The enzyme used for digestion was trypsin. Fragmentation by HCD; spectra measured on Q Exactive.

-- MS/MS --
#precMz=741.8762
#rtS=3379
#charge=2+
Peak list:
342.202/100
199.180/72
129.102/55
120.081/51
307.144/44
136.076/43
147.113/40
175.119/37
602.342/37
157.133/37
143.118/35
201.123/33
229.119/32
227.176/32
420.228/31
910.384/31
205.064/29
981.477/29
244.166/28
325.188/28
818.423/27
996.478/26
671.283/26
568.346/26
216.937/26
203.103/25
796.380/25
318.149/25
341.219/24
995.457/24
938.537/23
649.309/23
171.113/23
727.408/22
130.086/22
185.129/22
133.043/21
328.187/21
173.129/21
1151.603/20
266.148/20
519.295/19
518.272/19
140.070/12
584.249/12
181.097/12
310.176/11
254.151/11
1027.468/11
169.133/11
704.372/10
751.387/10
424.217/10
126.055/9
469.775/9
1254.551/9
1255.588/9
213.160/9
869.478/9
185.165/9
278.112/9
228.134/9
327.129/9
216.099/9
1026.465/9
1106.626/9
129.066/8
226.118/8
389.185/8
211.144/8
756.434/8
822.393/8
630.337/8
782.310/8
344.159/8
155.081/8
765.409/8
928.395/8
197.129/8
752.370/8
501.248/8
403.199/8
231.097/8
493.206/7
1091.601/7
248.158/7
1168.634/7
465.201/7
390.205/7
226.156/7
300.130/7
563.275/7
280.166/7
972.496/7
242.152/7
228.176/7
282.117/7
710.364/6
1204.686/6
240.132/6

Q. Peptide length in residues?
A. 13 residues long.

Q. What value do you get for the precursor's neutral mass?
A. 1481.738 Da = 2 × (m/z − 1.00728).

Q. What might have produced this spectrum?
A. ALM(ox)GLYNGQVLC(cam)K
Estimated probability: 99%

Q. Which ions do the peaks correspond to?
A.
y1-H2O	129.102
y1-NH3	130.086
imm C(cam)	133.043
imm Y	136.076
y1	147.113
a2	157.133
b2	185.129
NGQ internal	300.130
y2	307.144
LM(ox)G internal	318.149
b4-CH4SO	325.188
QVL internal	341.219
b4	389.185
y3-NH3	403.199
y3	420.228
QVLC(cam) internal	501.248
y4	519.295
y5-NH3	630.337
y6	704.372
y7	818.423
y8	981.477
y10	1151.603

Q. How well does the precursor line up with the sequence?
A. A theoretical m/z of 741.8758 puts the error at +0.5 ppm.